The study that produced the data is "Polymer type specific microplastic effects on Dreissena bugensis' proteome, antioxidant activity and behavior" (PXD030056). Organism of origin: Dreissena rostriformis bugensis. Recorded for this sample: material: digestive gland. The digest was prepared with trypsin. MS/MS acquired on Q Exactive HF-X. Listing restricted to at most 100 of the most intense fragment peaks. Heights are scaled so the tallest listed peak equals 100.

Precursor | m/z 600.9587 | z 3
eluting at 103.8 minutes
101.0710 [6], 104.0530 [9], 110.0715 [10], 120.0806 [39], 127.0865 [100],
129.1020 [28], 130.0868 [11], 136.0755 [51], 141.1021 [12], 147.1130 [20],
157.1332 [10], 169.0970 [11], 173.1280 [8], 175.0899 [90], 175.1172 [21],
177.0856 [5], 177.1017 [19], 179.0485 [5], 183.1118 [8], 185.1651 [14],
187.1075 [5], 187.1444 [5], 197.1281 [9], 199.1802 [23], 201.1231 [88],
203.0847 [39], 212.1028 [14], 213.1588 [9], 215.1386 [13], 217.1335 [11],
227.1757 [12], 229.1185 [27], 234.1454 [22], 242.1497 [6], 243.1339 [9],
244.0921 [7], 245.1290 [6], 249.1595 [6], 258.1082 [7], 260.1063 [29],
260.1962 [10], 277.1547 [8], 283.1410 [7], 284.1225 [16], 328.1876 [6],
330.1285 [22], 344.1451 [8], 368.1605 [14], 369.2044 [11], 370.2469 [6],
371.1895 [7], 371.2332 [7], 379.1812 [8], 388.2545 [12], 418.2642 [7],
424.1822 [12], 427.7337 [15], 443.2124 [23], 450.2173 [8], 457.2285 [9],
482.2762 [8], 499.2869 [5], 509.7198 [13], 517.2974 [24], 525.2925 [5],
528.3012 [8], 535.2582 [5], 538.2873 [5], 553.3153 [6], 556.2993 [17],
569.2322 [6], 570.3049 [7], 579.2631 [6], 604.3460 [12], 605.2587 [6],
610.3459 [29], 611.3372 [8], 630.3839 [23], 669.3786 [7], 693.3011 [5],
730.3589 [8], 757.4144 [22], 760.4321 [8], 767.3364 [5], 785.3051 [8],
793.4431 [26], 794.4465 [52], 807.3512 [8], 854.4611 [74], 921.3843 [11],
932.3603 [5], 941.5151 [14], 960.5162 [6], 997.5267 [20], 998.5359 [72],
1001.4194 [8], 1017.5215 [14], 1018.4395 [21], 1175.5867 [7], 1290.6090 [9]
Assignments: 201.12 [a2], 854.46 [y8], 136.08 [Imm-Y], 120.08 [Imm-F], 610.35 [y6], 229.12 [b2], 757.41 [y7], 175.12 [y1], 284.12 [internal-PAD], 427.73 [y8(2+)], 1017.52 [y9], 369.20 [y3], 110.07 [Imm-H], 1290.61 [y12], 482.28 [y4], 1175.59 [y11], 283.14 [internal-NPA], 244.09 [internal-ADG], 242.15 [internal-GAL], 553.32 [y5]
Top hit: DLNPADGTYPFGALGHR - 99%
PTMs: none
Calculated monoisotopic mass: 1799.8591 Da
Precursor error: -2.7 ppm
Explained intensity: 28%
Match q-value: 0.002
Cleavage: one end was not made by the enzyme
Stretches of unproven order: D1-L2, N3-A5, G7-T8, G15-H16